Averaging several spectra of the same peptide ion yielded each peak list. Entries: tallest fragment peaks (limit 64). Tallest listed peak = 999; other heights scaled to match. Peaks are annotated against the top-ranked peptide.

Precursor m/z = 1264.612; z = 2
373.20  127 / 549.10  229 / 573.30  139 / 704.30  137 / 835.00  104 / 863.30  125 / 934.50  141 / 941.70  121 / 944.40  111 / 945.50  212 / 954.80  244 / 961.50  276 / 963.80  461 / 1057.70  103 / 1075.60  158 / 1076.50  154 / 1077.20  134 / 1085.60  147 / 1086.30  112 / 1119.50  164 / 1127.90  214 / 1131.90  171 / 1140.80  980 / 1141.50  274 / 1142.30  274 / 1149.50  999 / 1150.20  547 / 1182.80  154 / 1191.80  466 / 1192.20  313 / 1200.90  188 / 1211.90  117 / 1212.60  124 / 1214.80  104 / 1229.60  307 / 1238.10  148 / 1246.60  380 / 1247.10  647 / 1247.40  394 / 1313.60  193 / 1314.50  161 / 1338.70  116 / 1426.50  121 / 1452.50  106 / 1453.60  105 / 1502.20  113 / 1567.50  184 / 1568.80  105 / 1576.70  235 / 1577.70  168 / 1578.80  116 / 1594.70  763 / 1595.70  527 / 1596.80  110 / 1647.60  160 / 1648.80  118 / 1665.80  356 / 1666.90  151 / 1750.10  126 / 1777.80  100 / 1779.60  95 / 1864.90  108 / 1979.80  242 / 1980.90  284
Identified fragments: 549.10 is y4; 961.50 is y8; 1075.60 is y9; 1212.60 is y10; 1313.60 is y11; 1426.50 is y12; 1594.70 is y14; 1665.80 is y15; 963.80 is y17(2+); 1149.50 is y20(2+); 863.30 is b7; 934.50 is b8; 1567.50 is b14; 1777.80 is b16; 1864.90 is b17; 1979.80 is b18; 1191.80 is b21(2+); 944.40 is y8-17; 1576.70 is y14-18; 1647.60 is b15-17; 1314.50 is y11 isotope; 1577.70 is y14-18 isotope; 1595.70 is y14 isotope; 1666.90 is y15 isotope; 1980.90 is b18 isotope
Possible identities:
- MVPC[Carbamidomethyl]DFIAPAITHNPLSDHHQK (confidence 0.99)
Modified residues: carbamidomethylation on C4
Calculated mass: 2527.2100 Da
Share of listed intensity explained: 45%
Bond coverage: 13 of 21
Source protein: Glucose-6-phosphate isomerase (pgi, P0A6T1)
Order not fixed by the main ion series: M1-V2, P3-D5, F6-I7, P9-A10, P15-L16, H19-Q21

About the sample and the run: Sample species: Escherichia coli. Fragment ions were generated by CID. Fragments were measured at unit resolution, so match them within 0.5 m/z.